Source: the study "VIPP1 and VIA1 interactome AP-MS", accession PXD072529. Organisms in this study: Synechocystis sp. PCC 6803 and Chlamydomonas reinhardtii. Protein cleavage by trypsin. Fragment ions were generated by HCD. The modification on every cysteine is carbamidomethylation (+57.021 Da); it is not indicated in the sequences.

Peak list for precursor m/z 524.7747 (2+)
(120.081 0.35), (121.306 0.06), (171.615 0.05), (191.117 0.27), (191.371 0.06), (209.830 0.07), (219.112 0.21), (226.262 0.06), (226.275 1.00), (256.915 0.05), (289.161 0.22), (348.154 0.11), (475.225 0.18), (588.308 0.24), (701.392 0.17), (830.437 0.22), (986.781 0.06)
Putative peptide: FAELLADNR, secure, 99%
Modified residues: none; Share of listed intensity explained: 58%; Bond coverage: 5 of 8; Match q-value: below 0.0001; Source protein: Peptidase S49 domain-containing protein (CHLRE_10g444550v5, A0A2K3DAQ7); Residues: 528-536; Organism: Chlamydomonas reinhardtii; Observed mass: 1047.535 Da
Assigned peaks:
y2: 289.161
y4: 475.225
y5: 588.308
y6: 701.392
y7: 830.437
b2: 219.112
b3: 348.154
a2: 191.117
Imm-F: 120.081